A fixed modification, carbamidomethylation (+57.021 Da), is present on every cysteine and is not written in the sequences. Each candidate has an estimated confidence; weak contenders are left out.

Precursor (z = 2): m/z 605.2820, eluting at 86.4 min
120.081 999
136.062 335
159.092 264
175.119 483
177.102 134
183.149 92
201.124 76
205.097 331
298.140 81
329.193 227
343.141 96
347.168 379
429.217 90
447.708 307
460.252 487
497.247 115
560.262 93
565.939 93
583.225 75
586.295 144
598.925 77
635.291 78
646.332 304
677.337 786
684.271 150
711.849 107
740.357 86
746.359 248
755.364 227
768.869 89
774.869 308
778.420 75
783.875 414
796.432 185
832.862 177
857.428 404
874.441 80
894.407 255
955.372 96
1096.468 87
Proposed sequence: ISDPLTSS(ph)PGR (0.85); ISDPLTS(ph)SPGR (0.15)
The doubt is over which residue is modified.
Elemental formula: C47H81N14O21P
Theoretical neutral mass: 1208.5438 Da
Precursor mass error: +4.6 ppm
Intensity explained: 23%
Backbone bonds with an ion: 7 of 10
Source protein: DNA replication licensing factor MCM2 (Mcm2, P97310)
Organism: Mus musculus
Neutral mass: 1208.549 Da
Order not shown by the fragments: P4-L5, S7-S8, P9-G10
Assignments for the leading candidate: y1 175.119; y3 329.193; y5 583.225; y6 684.271; y8 894.407; y8++ 447.708; y10 1096.468; b2 201.124; y6-H3PO4 586.295; y8-H3PO4 796.432; b3-H2O 298.140

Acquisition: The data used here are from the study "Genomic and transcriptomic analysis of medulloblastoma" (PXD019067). Source organism: Mus musculus. Sample details: material: cerebellar neural progenitor cells (primary culture); extract: phosphopeptides. enzyme=trypsin. The peptides were measured on LTQ Orbitrap Elite.